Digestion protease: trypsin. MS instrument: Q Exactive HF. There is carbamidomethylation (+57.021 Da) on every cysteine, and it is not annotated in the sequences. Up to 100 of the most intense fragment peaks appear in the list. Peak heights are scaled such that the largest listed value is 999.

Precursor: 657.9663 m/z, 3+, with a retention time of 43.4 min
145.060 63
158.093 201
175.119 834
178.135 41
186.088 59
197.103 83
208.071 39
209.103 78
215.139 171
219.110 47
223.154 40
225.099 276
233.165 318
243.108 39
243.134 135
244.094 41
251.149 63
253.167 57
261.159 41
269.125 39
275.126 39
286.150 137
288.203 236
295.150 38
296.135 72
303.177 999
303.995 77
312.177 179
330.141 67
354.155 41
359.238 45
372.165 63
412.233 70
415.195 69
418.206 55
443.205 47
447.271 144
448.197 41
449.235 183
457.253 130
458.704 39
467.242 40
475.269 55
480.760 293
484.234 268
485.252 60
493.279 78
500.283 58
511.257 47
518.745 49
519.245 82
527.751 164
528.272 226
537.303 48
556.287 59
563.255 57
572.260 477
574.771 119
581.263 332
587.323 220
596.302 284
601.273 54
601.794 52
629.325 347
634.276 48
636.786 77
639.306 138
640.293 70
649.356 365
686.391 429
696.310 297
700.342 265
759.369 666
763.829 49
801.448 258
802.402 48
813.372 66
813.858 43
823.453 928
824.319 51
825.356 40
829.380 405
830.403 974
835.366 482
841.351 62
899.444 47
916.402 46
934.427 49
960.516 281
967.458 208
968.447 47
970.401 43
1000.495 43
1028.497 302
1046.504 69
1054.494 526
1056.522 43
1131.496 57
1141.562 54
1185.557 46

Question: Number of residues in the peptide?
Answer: Length: 17 residues.

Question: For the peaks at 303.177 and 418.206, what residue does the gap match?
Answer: The distance between the peaks is 115.029, which fits the residue mass of aspartate (D), 115.027.

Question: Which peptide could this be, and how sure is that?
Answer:
  SGGQVRDEYRQDYDAGR - 0.99

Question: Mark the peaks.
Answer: 303.177 -> y3 | 175.119 -> y1 | 835.366 -> b14^2 | 572.260 -> y9^2 | 829.380 -> b8 | 581.263 -> y5 | 696.310 -> b12^2 | 700.342 -> b7 | 158.093 -> y1-NH3 | 286.150 -> y3-NH3 | 574.771 -> b10^2 | 636.786 -> y10^2 | 415.195 -> b8^2 | 330.141 -> b4 | 813.372 -> y13-NH3^2 | 145.060 -> b2 | 563.255 -> y5-H2O | 1131.496 -> b10-NH3 | 418.206 -> y4 | 934.427 -> y16-NH3^2 | 763.829 -> y12-NH3^2 | 244.094 -> internal DAG | 243.108 -> internal GGQ

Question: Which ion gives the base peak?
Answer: m/z 303.177 = y3; the last 3 residues (AGR), charge 1+.